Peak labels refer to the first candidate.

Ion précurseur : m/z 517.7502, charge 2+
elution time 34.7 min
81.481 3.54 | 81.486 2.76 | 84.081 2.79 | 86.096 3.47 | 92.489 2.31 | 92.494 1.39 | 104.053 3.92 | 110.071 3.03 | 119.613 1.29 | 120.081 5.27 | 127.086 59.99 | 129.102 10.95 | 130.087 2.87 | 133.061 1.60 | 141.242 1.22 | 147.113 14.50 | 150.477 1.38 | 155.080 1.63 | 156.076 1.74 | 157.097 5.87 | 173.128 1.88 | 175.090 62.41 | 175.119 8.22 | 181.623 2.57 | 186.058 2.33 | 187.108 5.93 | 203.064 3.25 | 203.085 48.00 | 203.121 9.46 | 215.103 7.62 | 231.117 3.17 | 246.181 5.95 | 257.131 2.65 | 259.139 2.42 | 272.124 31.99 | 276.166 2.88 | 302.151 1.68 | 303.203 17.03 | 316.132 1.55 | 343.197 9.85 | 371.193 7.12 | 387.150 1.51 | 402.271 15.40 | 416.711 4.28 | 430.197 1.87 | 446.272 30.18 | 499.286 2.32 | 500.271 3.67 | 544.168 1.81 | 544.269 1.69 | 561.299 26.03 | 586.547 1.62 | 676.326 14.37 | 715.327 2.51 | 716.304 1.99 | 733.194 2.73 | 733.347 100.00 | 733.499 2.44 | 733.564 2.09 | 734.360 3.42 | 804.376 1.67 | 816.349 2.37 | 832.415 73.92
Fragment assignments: 175.119 = y1 +R, 276.166 = y2 +T, 446.272 = y4 +GI, 561.299 = y5 +D, 676.326 = y6 +D, 733.347 = y7 +G, 832.415 = y8 +V, 416.711 = y8^2+, 203.085 = b2 +AM, 302.151 = b3 +V, 259.139 = y2-NH3, 544.269 = y5-NH3, 175.090 = a2, 129.102 = int. VG-CO, 157.097 = int. VG, 203.121 = int. MV-CO, 231.117 = int. MV, 272.124 = int. VGD, 387.150 = int. VGDD, 86.096 = immonium L/I, 104.053 = immonium M
Match: AMVGDDGITR (secure)
Chemical formula: C41H71N13O16S
Calculated monoisotopic mass: 1033.4862 Da
Intensity explained: 67%
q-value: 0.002
Precursor neutral mass: 1033.486 Da

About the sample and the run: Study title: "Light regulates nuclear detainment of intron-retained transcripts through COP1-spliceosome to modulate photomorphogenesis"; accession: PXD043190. Taxonomy: Arabidopsis thaliana. Conditions of this sample: genotype: DCS1 overexpression (YFP tag); treatment: immunoprecipitation bait DCS1 (YFP tag). Proteolytic enzyme: trypsin. Run on Orbitrap Fusion, fragmented with HCD.